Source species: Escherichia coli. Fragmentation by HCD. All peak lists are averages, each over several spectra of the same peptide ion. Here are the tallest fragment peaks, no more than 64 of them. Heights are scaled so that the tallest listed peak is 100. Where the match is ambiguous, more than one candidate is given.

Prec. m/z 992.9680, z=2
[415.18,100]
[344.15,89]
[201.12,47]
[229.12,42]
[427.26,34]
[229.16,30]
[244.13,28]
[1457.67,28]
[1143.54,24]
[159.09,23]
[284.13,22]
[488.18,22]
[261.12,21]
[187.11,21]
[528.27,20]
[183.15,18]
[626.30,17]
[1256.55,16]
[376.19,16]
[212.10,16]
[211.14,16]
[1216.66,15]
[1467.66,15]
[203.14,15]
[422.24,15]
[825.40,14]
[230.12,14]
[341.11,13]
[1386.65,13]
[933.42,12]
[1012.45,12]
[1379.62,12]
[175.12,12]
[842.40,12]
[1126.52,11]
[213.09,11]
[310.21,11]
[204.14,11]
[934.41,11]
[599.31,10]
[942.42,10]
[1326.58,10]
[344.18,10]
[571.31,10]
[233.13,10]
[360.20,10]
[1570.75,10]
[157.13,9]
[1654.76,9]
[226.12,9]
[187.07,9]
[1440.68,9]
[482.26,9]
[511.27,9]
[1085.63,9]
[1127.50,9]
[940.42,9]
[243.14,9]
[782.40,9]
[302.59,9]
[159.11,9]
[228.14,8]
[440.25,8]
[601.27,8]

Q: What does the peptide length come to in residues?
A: The peptide is 17 residues long.

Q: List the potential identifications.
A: DLDAIANEPLHYDWEAL
ID confidence: very strong, 99%

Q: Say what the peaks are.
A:
  159.09 immonium W
  183.15 int PL-CO
  187.07 int DA
  201.12 a2
  203.14 y2
  211.14 int PL
  229.12 b2
  344.15 b3
  415.18 b4
  511.27 int PLHY
  528.27 b5
  571.31 a6
  599.31 b6
  626.30 int PLHYD
  842.40 b8
  933.42 y7
  934.41 y7 iso1
  1143.54 y9
  1386.65 y11
  1440.68 y12-NH3
  1457.67 y12
  1467.66 b13
  1570.75 y13

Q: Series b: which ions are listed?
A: b2, b3, b4, b5, b6, b8 and b13.